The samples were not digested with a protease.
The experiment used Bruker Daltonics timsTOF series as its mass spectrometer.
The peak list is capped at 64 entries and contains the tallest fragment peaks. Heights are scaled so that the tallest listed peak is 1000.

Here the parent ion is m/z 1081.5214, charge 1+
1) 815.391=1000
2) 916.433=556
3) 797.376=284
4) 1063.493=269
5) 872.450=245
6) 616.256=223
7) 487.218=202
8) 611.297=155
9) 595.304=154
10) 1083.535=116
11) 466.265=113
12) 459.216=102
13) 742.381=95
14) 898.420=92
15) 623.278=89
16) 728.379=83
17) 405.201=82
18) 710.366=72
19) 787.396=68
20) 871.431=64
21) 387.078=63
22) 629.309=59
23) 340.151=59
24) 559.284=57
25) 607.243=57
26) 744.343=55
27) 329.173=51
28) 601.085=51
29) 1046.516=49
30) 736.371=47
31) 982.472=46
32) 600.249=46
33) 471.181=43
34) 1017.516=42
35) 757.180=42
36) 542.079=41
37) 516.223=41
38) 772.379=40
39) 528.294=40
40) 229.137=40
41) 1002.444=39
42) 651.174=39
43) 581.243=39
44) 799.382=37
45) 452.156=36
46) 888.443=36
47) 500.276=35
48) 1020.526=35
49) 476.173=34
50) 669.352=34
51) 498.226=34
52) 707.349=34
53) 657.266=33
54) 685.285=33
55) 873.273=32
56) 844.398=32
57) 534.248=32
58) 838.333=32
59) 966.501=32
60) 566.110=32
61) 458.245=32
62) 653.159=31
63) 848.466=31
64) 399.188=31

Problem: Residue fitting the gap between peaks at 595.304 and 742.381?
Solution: The gap is 147.077, which matches phenylalanine (F), residue mass 147.068.

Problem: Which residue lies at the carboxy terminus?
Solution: F (phenylalanine).

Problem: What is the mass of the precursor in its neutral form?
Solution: 1080.514 Da. Working: subtract the proton mass 1.00728 from the m/z, then multiply by 1.

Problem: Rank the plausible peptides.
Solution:
1. [-17.0265]-QEVFEKATF | 0.99

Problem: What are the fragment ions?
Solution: 340.151 is b3, 459.216 is a4, 466.265 is y4, 487.218 is b4, 595.304 is y5, 616.256 is b5, 742.381 is y6, 744.343 is b6, 787.396 is a7, 797.376 is b7-H2O, 815.391 is b7, 888.443 is a8, 898.420 is b8-H2O, 916.433 is b8, 1063.493 is parent-H2O

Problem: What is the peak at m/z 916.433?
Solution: You are looking at b8 at m/z 916.433, which corresponds to the first 8 residues (QEVFEKAT), charge 1+.

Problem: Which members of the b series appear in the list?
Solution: b3, b4, b5, b6, b7 and b8.

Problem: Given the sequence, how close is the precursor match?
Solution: Theoretical m/z = 1081.5201, thus error = +1.2 ppm.